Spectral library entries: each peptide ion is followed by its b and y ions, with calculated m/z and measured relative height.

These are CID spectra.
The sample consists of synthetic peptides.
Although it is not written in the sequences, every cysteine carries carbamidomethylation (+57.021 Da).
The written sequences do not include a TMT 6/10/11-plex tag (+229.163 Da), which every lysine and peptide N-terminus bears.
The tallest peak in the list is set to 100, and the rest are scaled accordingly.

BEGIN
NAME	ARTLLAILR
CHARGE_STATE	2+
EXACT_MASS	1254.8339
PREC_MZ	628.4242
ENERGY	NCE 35
质荷比;相对强度 (%);归属
1081.729;100;b8
541.368;63;b8²⁺
968.645;52;b7
484.826;48;b7²⁺
799.540;33;y7
428.284;27;b6²⁺
855.561;27;b6
585.408;19;y5
472.324;13;y4
457.308;12;b2
698.492;12;y6
301.207;8;b1
784.524;8;b5
392.766;7;b5²⁺
288.203;5;y2
401.287;5;y3
558.356;5;b3
478.324;4;y8²⁺
400.274;3;y7²⁺
955.641;3;y8
671.440;1;b4
END

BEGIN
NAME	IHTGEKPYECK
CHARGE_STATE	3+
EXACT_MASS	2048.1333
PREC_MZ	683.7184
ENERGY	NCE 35
质荷比;相对强度 (%);归属
853.950;100;y10²⁺
641.865;54;y6²⁺
562.845;47;b6²⁺
785.421;45;y9²⁺
925.465;43;y5
734.897;36;y8²⁺
665.349;31;y3
343.254;22;b1
767.425;22;b5
757.424;21;b9²⁺
536.306;17;y2
480.313;12;b2
376.276;9;y1
581.361;6;b3
638.382;6;b4
692.903;6;b8²⁺
828.412;6;y4
611.371;5;b7²⁺
837.440;5;b10²⁺
463.236;4;y5²⁺
706.386;4;y7²⁺
1124.683;4;b6
END

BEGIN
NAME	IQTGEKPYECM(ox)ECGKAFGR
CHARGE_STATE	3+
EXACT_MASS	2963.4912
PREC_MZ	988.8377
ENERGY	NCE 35
质荷比;相对强度 (%);归属
970.979;100;b12²⁺
925.415;44;y13²⁺
758.425;22;b5
906.457;22;b11²⁺
1104.044;20;y14²⁺
1197.076;19;y16²⁺
1311.629;19;y18²⁺
512.782;17;y7²⁺
752.924;17;b9²⁺
1395.697;17;b18²⁺
730.836;15;y10²⁺
832.940;15;b10²⁺
558.345;14;b6²⁺
1115.682;12;b6
1247.600;12;y17²⁺
1293.652;12;b16²⁺
1504.841;12;b9
471.313;10;b2
688.403;10;b8²⁺
864.525;8;y6
1024.556;8;y7
1153.599;8;y8
1168.566;8;y15²⁺
1367.186;8;b17²⁺
1460.665;8;y10
343.254;7;b1
450.246;7;y4
577.303;7;y8²⁺
1050.994;5;b13²⁺
1258.134;5;b15²⁺
572.361;3;b3
629.382;3;b4
807.504;3;y5
1300.634;3;y9
1375.799;3;b8
1589.707;3;y11
1849.823;3;y13
1940.950;3;b12
379.209;2;y3
432.766;2;y6²⁺
606.871;2;b7²⁺
650.821;2;y9²⁺
1212.735;2;b7
END